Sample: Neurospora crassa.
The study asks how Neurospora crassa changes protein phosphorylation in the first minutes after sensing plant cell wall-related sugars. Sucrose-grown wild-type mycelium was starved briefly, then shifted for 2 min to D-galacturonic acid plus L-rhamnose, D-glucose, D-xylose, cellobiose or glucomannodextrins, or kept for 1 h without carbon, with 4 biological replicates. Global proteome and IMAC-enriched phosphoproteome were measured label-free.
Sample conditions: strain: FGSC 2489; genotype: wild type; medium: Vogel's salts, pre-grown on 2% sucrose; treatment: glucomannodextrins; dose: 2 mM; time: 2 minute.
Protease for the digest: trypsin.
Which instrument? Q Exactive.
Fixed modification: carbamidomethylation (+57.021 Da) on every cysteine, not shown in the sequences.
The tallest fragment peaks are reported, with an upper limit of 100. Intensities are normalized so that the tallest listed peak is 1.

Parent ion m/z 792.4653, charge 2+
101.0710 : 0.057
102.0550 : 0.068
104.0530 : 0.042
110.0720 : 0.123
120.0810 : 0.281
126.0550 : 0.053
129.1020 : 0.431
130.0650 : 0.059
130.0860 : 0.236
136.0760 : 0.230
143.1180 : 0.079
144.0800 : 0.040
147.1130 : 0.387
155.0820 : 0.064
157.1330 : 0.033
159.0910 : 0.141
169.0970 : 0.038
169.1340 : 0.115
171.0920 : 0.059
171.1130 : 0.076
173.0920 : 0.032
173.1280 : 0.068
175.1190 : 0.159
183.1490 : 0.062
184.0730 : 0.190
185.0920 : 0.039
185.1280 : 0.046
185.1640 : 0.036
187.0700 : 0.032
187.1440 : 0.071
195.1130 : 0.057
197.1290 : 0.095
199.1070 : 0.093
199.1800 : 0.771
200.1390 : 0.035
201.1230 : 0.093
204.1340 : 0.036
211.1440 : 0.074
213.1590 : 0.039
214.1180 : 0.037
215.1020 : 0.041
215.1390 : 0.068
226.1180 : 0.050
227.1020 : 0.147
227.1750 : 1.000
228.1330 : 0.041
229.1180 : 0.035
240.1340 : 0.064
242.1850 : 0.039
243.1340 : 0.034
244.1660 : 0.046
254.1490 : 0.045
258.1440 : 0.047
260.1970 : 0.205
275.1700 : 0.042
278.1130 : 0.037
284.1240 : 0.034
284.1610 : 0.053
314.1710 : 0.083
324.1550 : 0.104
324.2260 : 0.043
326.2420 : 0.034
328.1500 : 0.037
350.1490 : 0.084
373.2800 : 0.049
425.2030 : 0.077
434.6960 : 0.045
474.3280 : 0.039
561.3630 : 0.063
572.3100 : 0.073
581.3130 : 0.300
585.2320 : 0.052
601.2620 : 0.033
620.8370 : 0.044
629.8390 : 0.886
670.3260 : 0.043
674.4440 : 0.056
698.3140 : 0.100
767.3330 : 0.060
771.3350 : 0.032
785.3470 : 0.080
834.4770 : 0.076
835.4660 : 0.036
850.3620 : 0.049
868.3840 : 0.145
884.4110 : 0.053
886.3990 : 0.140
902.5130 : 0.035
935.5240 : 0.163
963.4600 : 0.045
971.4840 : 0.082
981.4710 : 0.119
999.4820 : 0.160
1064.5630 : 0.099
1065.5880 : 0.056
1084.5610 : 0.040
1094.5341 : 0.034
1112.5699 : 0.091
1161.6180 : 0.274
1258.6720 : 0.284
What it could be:
1. LLVPPETCLSTLLK, 0.90
Modified residues: only the fixed ones
Calculated mass: 1582.9004 Da
Measured neutral mass: 1582.916 Da
Order not shown by the fragments: none
What each peak is: 102.0550 = immonium E; 129.1020 = y1-H2O; 130.0860 = y1-NH3; 147.1130 = y1; 169.1340 = int. VP-CO; 173.1280 = int. LS-CO; 185.1640 = int. LV-CO; 187.1440 = int. TL-CO; 195.1130 = int. PP; 197.1290 = int. VP; 199.1070 = int. PE-CO; 199.1800 = a2; 201.1230 = int. LS; 213.1590 = int. LV; 215.1390 = int. TL; 227.1020 = int. PE; 227.1750 = b2; 242.1850 = y2-H2O; 260.1970 = y2; 324.1550 = int. PPE; 326.2420 = b3; 328.1500 = int. PET; 373.2800 = y3; 425.2030 = int. PPET; 474.3280 = y4; 561.3630 = y5; 572.3100 = y10-H2O++; 581.3130 = y10++; 585.2320 = int. PPETC; 601.2620 = int. PETCL; 620.8370 = y11-H2O++; 629.8390 = y11++; 674.4440 = y6; 698.3140 = int. PPETCL; 834.4770 = y7; 935.5240 = y8; 1064.5630 = y9; 1161.6180 = y10; 1258.6720 = y11